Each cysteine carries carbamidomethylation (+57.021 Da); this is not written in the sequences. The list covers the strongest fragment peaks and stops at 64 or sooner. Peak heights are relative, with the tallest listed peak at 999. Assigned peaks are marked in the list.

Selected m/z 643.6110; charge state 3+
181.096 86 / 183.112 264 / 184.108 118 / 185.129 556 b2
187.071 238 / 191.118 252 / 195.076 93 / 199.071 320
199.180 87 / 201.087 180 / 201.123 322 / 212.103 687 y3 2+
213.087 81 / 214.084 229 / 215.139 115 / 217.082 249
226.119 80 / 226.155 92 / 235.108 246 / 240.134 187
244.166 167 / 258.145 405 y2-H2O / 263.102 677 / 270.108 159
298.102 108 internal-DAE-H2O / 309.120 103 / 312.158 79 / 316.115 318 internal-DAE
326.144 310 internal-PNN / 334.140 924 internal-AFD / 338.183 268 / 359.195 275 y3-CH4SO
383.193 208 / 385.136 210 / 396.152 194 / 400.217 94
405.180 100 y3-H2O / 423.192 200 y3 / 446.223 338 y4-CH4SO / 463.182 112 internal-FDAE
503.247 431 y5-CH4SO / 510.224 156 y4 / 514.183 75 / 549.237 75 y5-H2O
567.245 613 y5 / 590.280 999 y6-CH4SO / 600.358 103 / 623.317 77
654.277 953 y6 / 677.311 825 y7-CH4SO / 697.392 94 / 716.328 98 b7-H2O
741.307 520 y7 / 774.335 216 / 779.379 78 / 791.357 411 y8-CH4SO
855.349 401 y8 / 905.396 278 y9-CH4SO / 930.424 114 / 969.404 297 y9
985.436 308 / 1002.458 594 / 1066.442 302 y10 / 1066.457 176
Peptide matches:
1) IAFDAESEPNNSSGSM(+15.99)EK, probability 99%
Modifications: oxidation on M16
Formula: C78H121N21O34S
Monoisotopic mass: 1927.8106 Da
Error: +0.3 ppm
Intensity explained: 60%
Bond coverage: 9 of 17
Protein match: Engulfment and cell motility protein 1 (ELMO1, Q92556)
Residues: 330-347

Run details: Sample origin: Homo sapiens. Recorded for this sample: strain: SupT1; material: Flag immunoprecipitate from cell lysate. The digesting enzyme was trypsin. MS instrument: Q Exactive. These are deconvoluted peaks, so an ion of higher charge, the precursor included, can appear at its 1+ m/z.